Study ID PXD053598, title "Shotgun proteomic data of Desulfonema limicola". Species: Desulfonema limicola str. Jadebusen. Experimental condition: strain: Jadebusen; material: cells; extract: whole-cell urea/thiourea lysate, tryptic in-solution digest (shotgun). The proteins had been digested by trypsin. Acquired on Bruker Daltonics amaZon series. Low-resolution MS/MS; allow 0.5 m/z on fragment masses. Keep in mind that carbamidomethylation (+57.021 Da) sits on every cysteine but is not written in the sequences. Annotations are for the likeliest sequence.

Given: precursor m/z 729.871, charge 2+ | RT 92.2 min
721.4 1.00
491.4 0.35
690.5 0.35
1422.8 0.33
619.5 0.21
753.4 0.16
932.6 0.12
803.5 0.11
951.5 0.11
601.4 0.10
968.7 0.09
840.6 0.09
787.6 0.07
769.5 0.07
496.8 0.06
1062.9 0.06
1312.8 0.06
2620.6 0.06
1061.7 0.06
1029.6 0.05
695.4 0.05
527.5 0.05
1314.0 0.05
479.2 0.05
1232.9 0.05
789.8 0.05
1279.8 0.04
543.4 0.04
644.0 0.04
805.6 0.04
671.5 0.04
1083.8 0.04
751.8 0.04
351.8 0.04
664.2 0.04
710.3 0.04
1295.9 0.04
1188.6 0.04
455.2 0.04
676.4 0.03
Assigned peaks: 491.4: y4+, 527.5: b5+, 601.4: y5-H2O+, 619.5: y5+, 690.5: y6+, 769.5: b7+, 803.5: y7+, 840.6: b8+, 932.6: y8+, 951.5: b9-NH3+, 968.7: b9+, 1061.7: y9+, 1083.8: b10+, 1295.9: b12-NH3+, 1312.8: b12+, 1314.0: b12+ iso1
Sequence: INGLEELAQDTQK (high, 99%)
Modifications: none
Calculated monoisotopic mass: 1457.7362 Da
Explained intensity: 44%
Bonds covered: 8 of 12
Protein: Acyl-CoA dehydrogenase (acdA4, A0A975BB68)
Position in protein: 482-494
Observed mass: 1457.727 Da
Stretches of unproven order: I1-L4, T11-Q12